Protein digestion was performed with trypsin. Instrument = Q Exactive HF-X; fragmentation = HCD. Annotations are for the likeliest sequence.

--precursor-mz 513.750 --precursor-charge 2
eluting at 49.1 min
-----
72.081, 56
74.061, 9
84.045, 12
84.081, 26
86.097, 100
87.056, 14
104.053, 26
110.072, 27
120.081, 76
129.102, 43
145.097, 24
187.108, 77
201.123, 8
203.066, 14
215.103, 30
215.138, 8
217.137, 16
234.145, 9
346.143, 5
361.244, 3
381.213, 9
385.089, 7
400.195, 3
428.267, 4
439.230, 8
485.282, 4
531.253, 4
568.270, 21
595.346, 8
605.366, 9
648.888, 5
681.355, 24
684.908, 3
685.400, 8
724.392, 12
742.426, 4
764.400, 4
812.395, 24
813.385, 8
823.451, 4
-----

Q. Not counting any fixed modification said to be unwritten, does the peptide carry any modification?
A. No.

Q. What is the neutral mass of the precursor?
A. Taking the proton mass 1.00728 off the m/z and then multiplying by 2 gives 1025.485 Da.

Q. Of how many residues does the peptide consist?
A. Peptide length = 8 residues.

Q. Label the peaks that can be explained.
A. 439.230 y(3)+ +TYR; 568.270 y(4)+ +E; 681.355 y(5)+ +L; 812.395 y(6)+ +M; 215.103 b(2)+ +DV; 346.143 b(3)+ +M; 187.108 a(2)+; 72.081 imm. V; 74.061 imm. T; 84.045 imm. E-H2O; 86.097 imm. L/I; 104.053 imm. M

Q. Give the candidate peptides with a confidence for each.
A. DVMLETYR (prob. 98%)

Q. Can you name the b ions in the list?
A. b2 and b3.

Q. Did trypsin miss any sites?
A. None were missed.

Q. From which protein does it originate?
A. Zinc finger protein 120 (Zfp120, Q8BZW4), residues 55 to 62; it is shared, with other genes numbering 32.